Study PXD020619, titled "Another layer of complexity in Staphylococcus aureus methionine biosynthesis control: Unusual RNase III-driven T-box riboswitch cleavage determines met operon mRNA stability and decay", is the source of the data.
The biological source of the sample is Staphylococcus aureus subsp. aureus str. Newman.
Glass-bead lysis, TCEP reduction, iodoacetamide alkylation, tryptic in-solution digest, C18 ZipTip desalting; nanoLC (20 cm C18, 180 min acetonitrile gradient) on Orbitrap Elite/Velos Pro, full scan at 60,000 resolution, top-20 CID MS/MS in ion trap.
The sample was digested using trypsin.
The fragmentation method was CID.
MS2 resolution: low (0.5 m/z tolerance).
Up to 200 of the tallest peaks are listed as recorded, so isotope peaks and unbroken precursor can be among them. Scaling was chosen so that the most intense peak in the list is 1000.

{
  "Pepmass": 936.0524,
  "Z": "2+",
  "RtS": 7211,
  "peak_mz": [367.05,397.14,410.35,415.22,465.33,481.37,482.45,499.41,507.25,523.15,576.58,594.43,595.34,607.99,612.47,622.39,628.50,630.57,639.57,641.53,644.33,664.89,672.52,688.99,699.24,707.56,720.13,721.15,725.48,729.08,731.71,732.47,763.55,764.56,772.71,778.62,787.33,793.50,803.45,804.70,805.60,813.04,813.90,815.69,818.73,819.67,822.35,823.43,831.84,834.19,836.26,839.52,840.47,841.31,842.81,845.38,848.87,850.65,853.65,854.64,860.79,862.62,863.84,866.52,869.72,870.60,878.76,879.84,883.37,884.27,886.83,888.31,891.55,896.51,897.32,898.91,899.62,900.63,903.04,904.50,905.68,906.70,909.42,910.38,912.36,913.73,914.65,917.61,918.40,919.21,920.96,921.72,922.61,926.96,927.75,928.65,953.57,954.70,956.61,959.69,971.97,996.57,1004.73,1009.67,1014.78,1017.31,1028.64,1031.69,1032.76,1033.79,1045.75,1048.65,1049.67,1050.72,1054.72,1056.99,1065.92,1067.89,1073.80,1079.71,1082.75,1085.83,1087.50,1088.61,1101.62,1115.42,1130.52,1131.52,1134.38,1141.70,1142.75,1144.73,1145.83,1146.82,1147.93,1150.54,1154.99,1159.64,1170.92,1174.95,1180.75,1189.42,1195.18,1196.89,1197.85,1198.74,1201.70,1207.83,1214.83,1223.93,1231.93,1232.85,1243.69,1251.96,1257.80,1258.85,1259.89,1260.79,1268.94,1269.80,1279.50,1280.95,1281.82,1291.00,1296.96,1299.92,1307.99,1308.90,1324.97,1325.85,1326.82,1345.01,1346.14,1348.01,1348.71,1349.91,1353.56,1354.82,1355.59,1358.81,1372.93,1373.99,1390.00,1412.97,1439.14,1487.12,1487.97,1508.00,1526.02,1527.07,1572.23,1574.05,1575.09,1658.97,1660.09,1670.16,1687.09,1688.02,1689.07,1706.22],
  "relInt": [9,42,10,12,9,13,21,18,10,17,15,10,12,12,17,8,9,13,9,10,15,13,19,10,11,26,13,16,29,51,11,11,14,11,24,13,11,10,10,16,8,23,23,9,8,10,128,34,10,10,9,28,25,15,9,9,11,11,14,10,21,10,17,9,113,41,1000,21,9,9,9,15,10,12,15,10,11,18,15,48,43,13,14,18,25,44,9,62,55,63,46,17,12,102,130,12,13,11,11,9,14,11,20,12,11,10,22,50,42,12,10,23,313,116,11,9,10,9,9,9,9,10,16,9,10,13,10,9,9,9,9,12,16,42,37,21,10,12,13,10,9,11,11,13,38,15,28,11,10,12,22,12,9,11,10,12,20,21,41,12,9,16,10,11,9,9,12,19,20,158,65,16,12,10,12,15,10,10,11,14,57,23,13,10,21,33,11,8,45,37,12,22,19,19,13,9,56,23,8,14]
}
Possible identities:
1. DIVSIGAR(+10)PINLLNSLR(+10) [confident]
Mods: a heavy SILAC label on R8 and a heavy SILAC label on R17
Chemical formula: C69[13C]12H143N17[15N]8O24
Monoisotopic mass: 1870.0903 Da
Precursor error: -0.0 ppm
Share of listed intensity explained: 49%
Bonds covered: 10 of 16
Source protein: Phosphoribosylformylglycinamidine synthase subunit PurL (purL, A6QFS7)
Protein positions: 122-138
Protein's organism: Staphylococcus aureus
Stretches of unproven order: I2-V3, I5-R8, P9-I10
Peak annotations:
* 725.48 = y6
* 839.52 = y7
* 1049.67 = y9
* 729.08 = y13^2
* 772.71 = y14^2
* 878.76 = y16^2
* 1146.82 = b11
* 1372.93 = b13
* 1487.12 = b14
* 1574.05 = b15
* 1687.09 = b16
* 482.45 = y4-NH3
* 707.56 = y6-H2O
* 1031.69 = y9-H2O
* 1197.85 = y10-H2O
* 1268.94 = y11-H2O
* 1325.85 = y12-H2O
* 1526.02 = y14-H2O
* 869.72 = y16-H2O^2
* 1231.93 = a12
* 822.35 = y15^2 or b8
* 926.96 = precursor-H2O^2
* 1050.72 = y9 13C
* 1147.93 = b11 13C
* 1198.74 = y10-H2O 13C
* 1269.80 = y11-H2O 13C
* 1373.99 = b13 13C
* 1487.97 = b14 13C
* 1575.09 = b15 13C
* 1688.02 = b16 13C